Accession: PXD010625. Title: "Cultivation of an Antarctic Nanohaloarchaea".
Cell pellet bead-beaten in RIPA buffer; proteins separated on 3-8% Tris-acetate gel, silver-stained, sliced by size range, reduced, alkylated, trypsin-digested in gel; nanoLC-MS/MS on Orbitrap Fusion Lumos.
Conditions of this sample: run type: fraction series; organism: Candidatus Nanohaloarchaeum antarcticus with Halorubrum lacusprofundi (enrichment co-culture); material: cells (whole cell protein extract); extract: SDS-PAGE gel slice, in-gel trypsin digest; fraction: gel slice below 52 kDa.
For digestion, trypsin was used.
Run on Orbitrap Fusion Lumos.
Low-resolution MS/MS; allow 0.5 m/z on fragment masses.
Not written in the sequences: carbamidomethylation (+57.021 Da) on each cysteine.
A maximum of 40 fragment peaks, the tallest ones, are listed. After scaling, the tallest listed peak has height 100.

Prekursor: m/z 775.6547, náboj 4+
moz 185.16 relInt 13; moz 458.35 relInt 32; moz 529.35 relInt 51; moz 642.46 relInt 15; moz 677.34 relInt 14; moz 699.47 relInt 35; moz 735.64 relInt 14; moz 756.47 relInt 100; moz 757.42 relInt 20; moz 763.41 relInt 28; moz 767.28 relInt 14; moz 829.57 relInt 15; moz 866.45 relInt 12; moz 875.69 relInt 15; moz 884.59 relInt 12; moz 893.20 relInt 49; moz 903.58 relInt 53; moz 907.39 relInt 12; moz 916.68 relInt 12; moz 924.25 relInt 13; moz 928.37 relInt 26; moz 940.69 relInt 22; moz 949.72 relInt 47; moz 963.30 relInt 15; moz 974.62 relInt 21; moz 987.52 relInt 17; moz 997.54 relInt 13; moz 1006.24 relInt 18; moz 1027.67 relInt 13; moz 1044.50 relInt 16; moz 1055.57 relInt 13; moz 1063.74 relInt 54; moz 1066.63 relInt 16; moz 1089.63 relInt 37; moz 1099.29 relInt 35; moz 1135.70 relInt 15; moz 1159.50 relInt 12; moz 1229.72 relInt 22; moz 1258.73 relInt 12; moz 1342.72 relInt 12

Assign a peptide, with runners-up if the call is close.
GTDTKFISTDFEKGEQLLDAFGGIAGILR
Posterior probability: 99%
Other candidates: -

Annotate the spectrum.
756.47: y8
1063.74: b19²⁺
903.58: y9
529.35: y5
893.20: b16²⁺
949.72: b17²⁺
1089.63: y11
699.47: y7
1099.29: b20²⁺
458.35: y4
763.41: b7
1229.72: b23²⁺
940.69: b17-H2O²⁺
974.62: y10
757.42: y8 isotope
1006.24: b18²⁺
642.46: y6
866.45: y24³⁺
1342.72: b12

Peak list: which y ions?
y4, y5, y6, y7, y8, y9, y10, y11 and y24.

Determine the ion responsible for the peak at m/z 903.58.
The signal at m/z 903.58 corresponds to y9, namely the last 9 residues (FGGIAGILR), charge 1+.

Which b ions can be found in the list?
b7, b12, b16, b17, b18, b19, b20 and b23.